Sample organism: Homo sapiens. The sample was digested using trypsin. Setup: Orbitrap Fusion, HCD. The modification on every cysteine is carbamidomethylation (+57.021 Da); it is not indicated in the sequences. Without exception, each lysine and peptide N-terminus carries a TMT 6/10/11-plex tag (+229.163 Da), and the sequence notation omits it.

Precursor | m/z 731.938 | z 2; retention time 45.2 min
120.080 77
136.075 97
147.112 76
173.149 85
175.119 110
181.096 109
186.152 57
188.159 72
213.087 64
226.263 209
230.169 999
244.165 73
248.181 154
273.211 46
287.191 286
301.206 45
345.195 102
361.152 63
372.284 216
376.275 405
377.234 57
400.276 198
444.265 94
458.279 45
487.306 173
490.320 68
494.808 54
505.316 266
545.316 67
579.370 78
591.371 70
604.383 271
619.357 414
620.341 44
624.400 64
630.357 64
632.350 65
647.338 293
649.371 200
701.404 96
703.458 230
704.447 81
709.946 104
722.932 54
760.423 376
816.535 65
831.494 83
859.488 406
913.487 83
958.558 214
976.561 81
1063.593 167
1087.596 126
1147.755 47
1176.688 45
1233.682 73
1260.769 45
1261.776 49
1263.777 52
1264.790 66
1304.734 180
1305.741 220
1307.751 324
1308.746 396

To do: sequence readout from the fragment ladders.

The precursor m/z of 731.938 at charge 2+ translates to a neutral mass of 1461.861 Da.

y ions, from the C-terminus, starting at water plus a proton (19.018):
y1 376.275: +357.257 = K(+229.16)
y2 505.316: +129.041 = E
y3 604.383: +99.067 = V
y4 703.458: +99.075 = V
y5 816.535: +113.077 = L/I
y6 976.561: +160.026 = C(+57.02)
y7 1063.593: +87.032 = S
y8 1176.688: +113.095 = L/I
Last y -> MH+ (whole peptide): 286.18 = G with the terminal +229.16

b ladder, starting at 1.007 for a proton, read from the N-terminus:
b1 287.191: +286.184 = G with the terminal +229.16
b2 400.276: +113.085 = L/I
b3 487.306: +87.030 = S
b4 647.338: +160.032 = C(+57.02)
b5 760.423: +113.085 = L/I
b6 859.488: +99.065 = V
b7 958.558: +99.070 = V
b8 1087.596: +129.038 = E
Delta mass, final b ion to full peptide (MH+ minus water): 357.26 = K(+229.16)

Peptide match GISCIVVEK; calc. mass 1461.863 Da. The steps do not tell L from I, so the letters chosen there are not shown by the ladders.

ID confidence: 0.99
Assignments: 376.275 y1, 505.316 y2, 604.383 y3, 703.458 y4, 816.535 y5, 976.561 y6, 1063.593 y7, 1176.688 y8, 287.191 b1, 400.276 b2, 487.306 b3, 647.338 b4, 760.423 b5, 859.488 b6, 958.558 b7, 1087.596 b8, 372.284 a2, 831.494 a6, 722.932 prec-H2O++, 361.152 int(ISC), 230.169 cleaved tag